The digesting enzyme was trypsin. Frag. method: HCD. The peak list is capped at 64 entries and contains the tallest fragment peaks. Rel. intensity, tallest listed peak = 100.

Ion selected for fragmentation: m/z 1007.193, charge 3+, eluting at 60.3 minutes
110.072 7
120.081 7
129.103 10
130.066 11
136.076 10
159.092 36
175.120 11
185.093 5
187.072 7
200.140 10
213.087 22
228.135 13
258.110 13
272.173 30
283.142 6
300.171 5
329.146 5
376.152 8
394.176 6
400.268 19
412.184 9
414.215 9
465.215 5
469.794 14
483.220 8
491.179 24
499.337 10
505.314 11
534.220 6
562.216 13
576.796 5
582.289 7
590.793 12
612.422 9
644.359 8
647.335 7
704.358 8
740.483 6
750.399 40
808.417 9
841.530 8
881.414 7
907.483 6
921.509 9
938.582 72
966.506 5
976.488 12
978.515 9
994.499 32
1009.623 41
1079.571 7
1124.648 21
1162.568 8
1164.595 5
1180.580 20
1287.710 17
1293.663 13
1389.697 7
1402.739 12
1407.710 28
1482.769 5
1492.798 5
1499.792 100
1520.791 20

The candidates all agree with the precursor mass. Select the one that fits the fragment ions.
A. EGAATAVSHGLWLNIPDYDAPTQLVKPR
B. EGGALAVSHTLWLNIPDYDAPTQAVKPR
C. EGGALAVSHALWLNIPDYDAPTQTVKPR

A
In terms of matched b and y ions, the counts are 29 for A, 5 for B and 5 for C.

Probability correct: 99%
Identified fragments:
1499.792,y13
938.582,y8
1009.623,y9
750.399,y13 2+
159.092,imm W
994.499,b11
272.173,y2
1407.710,b14
491.179,internal-PDYD
213.087,internal-PD
1124.648,y10
1180.580,b12
1520.791,b15
400.268,y3
1287.710,y11
469.794,y8 2+
258.110,b3
1293.663,b13
562.216,internal-PDYDA
228.135,internal-LN
976.488,b11-H2O
590.793,b12 2+
1402.739,y12
505.314,y9 2+
175.120,y1
499.337,y4
136.076,imm Y
200.140,internal-LN-CO
612.422,y5
414.215,internal-WLN
412.184,b5-H2O
704.358,b14 2+
483.220,b6-H2O
1162.568,b12-H2O
644.359,y11 2+
841.530,y7
376.152,internal-PDY
647.335,b13 2+
187.072,b2
582.289,b7-H2O
1389.697,b14-H2O
881.414,b10
110.072,imm H
740.483,y6
1482.769,y13-NH3
185.093,internal-PD-CO
966.506,a11
300.171,internal-LW
1492.798,a15
329.146,b4